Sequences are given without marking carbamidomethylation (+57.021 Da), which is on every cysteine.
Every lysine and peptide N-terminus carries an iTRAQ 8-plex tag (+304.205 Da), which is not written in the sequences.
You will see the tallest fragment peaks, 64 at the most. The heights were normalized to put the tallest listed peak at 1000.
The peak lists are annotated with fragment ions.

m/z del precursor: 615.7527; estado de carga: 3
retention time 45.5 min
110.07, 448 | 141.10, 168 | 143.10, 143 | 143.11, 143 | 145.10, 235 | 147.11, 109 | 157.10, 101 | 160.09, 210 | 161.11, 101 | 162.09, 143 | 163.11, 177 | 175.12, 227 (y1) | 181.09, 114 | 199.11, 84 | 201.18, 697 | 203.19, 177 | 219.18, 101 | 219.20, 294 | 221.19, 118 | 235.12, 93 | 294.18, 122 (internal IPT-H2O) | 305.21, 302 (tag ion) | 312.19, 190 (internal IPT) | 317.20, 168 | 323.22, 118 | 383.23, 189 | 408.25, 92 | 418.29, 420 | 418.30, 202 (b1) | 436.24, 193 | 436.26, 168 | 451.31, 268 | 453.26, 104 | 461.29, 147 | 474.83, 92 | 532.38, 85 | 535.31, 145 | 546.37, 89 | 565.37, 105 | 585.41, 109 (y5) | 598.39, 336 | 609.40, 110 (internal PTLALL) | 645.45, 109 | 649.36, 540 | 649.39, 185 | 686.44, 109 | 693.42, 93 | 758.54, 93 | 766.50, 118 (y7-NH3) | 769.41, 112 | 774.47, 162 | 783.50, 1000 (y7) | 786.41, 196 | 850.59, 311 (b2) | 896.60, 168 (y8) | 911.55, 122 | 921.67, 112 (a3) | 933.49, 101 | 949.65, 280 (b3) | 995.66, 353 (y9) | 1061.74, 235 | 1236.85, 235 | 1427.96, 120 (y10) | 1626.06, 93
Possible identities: {"IKVIPTLALLR": "99%"}
Modifications: only the fixed ones
Chemical formula: C73[13C]14H157N21[15N]2O19
Theoretical neutral mass: 1844.2436 Da
Bonds covered: 6 of 10
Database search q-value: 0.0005
Source protein: Thioredoxin domain-containing protein 9 (Txndc9, Q9CQ79)
Species: Mus musculus
Order not fixed by the main ion series: P5-T6, L7-L10

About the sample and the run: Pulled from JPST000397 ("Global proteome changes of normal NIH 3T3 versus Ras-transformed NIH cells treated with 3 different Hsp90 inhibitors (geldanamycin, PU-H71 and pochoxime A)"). Sample: Mus musculus. Cell pellets after 24 h inhibitor or DMSO treatment; tryptic digestion, iTRAQ 8-plex labelling, peptide fractionation, LC-MS/MS on TripleTOF 5600, quantification with ProteinPilot. Recorded for this sample: material: cultured fibroblast cells; time: 24 h treatment; medium: DMEM with 10% fetal bovine serum; mixed in run: normal NIH-3T3 and Ras-transformed NIH-3T3 cells treated with vehicle (DMSO), geldanamycin, PU-H71 or pochoxime A. Digestion of the proteins employed trypsin. Data acquired on TripleTOF 5600.